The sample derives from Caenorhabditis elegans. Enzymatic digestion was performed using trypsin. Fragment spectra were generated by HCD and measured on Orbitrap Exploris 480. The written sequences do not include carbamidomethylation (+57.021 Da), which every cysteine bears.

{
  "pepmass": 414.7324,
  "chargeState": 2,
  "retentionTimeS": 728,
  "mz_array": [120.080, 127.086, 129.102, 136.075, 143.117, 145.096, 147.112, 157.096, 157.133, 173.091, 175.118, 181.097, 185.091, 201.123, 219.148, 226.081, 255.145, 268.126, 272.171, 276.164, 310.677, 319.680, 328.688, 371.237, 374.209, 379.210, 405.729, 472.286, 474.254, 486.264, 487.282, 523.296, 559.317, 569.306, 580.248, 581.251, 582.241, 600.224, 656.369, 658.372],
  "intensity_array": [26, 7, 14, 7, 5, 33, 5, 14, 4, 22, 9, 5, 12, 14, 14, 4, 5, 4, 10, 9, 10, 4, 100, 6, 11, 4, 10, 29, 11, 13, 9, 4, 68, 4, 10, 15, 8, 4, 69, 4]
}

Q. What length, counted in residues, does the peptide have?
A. Peptide length = 8 residues.

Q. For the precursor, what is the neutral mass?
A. Using (m/z − 1.00728) × 2, the mass is 827.450 Da.

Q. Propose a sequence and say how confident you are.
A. ATPSTVPR (99%)

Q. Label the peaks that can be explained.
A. 145.096 (a2) | 157.096 (internal PS-CO) | 173.091 (b2) | 175.118 (y1) | 185.091 (internal PS) | 201.123 (internal TV) | 255.145 (y2-NH3) | 272.171 (y2) | 319.680 (y6-H2O^2+) | 328.688 (y6^2+) | 371.237 (y3) | 379.210 (y7^2+) | 405.729 (parent-H2O^2+) | 472.286 (y4) | 559.317 (y5) | 656.369 (y6)

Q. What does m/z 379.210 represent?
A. The identity of the m/z 379.210 peak is y7^2+: the last 7 residues (TPSTVPR), charge 2+.

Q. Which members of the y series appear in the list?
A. y1, y2, y3, y4, y5, y6 and y7.

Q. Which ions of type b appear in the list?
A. b2.

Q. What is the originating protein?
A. Phosphofurin acidic cluster sorting protein 2 (pacs-1, Q95QA3), residues 23 to 30.